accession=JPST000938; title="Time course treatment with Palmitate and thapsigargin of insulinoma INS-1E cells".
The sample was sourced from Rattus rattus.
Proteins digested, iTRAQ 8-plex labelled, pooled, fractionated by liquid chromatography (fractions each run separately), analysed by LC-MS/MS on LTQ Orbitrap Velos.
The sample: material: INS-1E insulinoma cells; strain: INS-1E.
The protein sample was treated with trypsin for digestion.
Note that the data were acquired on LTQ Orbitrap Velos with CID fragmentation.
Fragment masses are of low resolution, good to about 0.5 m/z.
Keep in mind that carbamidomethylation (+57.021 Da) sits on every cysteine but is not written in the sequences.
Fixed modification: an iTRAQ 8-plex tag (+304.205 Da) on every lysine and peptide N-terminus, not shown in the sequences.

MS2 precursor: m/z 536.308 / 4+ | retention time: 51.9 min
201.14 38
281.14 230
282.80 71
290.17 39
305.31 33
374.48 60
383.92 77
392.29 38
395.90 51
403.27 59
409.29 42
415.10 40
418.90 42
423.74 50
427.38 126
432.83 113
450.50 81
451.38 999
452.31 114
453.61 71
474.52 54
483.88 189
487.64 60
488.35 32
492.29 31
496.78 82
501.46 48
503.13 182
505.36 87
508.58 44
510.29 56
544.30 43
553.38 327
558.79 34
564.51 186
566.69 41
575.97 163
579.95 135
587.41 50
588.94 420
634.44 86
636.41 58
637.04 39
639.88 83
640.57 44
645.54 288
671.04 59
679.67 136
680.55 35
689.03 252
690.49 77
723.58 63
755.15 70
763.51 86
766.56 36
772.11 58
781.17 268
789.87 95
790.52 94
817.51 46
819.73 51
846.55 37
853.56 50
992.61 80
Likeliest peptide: SLEETQLALSSDLK [confident, 99%]
Formula: C79[13C]14H160N22[15N]2O32
Calculated monoisotopic mass: 2141.2041 Da
Share of listed intensity explained: 66%
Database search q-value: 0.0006
Protein: Cytoskeleton-associated protein 4 (Ckap4, D3ZH41)
Position in protein: 450-463
Precursor neutral mass: 2141.203 Da
Residues the ladder does not order: S11-D12
Identified fragments:
282.80 → y2(2+)
392.29 → b1
427.38 → y5(2+)
432.83 → b5(2+)
451.38 → y1
452.31 → y1 13C
483.88 → y6(2+)
505.36 → b2
553.38 → b7(2+)
564.51 → y2
575.97 → y8(2+)
579.95 → b8-18(2+)
588.94 → b8(2+)
634.44 → b3
639.88 → y9(2+)
645.54 → b9(2+)
689.03 → b10(2+)
690.49 → y10(2+)
755.15 → y11(2+)
763.51 → b4
766.56 → y4
781.17 → b12-18(2+)
789.87 → b12(2+)
819.73 → y12(2+)
853.56 → y5
992.61 → b6